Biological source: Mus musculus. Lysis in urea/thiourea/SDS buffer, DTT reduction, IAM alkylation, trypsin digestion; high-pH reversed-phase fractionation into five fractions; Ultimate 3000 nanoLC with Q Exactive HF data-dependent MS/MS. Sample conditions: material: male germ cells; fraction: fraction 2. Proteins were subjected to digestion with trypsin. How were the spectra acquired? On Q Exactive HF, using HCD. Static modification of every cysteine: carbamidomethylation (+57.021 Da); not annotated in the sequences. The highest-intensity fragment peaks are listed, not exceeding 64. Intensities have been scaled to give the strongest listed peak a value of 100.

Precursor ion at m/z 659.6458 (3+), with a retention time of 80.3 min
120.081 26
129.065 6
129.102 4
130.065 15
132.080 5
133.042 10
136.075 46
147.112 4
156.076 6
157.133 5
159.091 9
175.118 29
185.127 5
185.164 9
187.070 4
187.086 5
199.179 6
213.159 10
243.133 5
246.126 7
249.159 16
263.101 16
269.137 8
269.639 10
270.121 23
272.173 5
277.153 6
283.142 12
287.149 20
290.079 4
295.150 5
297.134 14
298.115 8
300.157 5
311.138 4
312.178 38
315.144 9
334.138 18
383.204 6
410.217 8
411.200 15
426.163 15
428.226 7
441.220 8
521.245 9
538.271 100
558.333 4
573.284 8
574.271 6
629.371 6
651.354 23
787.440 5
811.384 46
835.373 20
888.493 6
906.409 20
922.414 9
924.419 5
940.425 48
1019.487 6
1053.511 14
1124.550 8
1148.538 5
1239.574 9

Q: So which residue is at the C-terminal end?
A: Arginine (R)

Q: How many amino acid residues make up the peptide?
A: 15 residues.

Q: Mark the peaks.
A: y1+ = 175.118; y2+ = 312.178; y3+ = 441.220; y4+ = 538.271; y4++ = 269.639; y5+ = 651.354; y6+ = 811.384; y7+ = 940.425; y8+ = 1053.511; y9+ = 1124.550; y10+ = 1239.574; b2+ = 315.144; b3+ = 428.226; b7+ = 924.419; y2-NH3+ = 295.150; y4-NH3+ = 521.245; y7-H2O+ = 922.414; b2-H2O+ = 297.134; b2-NH3+ = 298.115; b3-H2O+ = 410.217; b3-NH3+ = 411.200; b4-H2O+ = 573.284; b6-H2O+ = 835.373; b7-H2O+ = 906.409; b8-H2O+ = 1019.487; b9-H2O+ = 1148.538; a2+ = 287.149; int AL-CO = 157.133; int AL = 185.127; int DA = 187.070; int LE = 243.133; int LY-CO = 249.159; int FD = 263.101; int LY = 277.153; int YF-CO = 283.142; int EC = 290.079; int YF = 311.138; int FDA = 334.138; int YFD = 426.163; imm(F) = 120.081; imm(C(cam)) = 133.042; imm(Y) = 136.075; imm(W) = 159.091

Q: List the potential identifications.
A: QWLYFDALECLPEHR
Reliability: 99%
Close rivals: none

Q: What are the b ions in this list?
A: b2, b3 and b7.

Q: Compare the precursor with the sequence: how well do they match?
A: m/z (calc) = 659.6490; error = -4.8 ppm.